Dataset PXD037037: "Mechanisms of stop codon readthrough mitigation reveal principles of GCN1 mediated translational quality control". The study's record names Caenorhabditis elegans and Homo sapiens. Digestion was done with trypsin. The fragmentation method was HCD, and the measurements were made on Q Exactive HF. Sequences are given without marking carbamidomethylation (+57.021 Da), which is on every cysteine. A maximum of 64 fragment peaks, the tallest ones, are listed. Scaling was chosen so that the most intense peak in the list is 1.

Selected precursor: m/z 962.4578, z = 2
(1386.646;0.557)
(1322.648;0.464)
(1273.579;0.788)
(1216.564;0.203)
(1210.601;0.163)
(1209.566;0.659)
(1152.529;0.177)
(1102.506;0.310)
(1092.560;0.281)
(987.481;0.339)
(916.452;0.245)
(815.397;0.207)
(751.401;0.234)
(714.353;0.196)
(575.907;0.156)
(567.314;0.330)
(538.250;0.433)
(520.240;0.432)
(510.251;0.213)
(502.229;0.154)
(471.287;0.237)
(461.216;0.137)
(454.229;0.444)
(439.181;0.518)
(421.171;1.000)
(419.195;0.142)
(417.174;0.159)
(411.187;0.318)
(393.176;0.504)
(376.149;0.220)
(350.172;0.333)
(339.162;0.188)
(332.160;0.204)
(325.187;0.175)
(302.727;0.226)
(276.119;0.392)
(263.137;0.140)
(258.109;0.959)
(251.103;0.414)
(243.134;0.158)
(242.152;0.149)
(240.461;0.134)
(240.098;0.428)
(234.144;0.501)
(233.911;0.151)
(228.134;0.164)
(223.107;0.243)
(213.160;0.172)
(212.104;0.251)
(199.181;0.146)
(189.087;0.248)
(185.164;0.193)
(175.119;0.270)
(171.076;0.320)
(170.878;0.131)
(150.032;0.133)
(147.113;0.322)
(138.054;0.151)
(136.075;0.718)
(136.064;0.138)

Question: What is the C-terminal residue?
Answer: It is lysine (K).

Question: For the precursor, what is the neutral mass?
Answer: With 1.00728 as the proton mass, (m/z − 1.00728) × 2 = 1922.901 Da.

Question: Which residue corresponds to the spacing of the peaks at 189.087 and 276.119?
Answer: The two peaks differ by 87.032; this matches serine (S), residue mass 87.032.

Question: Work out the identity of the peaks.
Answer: y1 +K (147.113); y2 +S (234.144); y4 +GY (454.229); y5 +I (567.314); y6 +M[+15.9949] (714.353); y7 +T (815.397); y8 +T (916.452); y9 +A (987.481); y10 +D (1102.506); y12 +GN (1273.579); y13 +I (1386.646); b2 +ST (189.087); b3 +S (276.119); b4 +Y (439.181); b5 +V (538.250); y7-CH4SO (751.401); y12-CH4SO (1209.566); b2-H2O (171.076); b3-H2O (258.109); b4-H2O (421.171); b5-H2O (520.240); a4 (411.187); int(VI-CO) (185.164); int(VI) (213.160); int(SY-CO) (223.107); int(SY) (251.103); int(YV) (263.137); int(SYV-H2O) (332.160); int(SYV) (350.172); int(TM[+15.9949]IG) (419.195); immonium Y (136.075)

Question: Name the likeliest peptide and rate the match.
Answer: STSYVIGNDATTM[+15.9949]IGYSK (confidence 0.99)

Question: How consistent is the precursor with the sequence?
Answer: Calculated m/z: 962.4539; error: +4.1 ppm.

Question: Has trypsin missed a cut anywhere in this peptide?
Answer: It has none.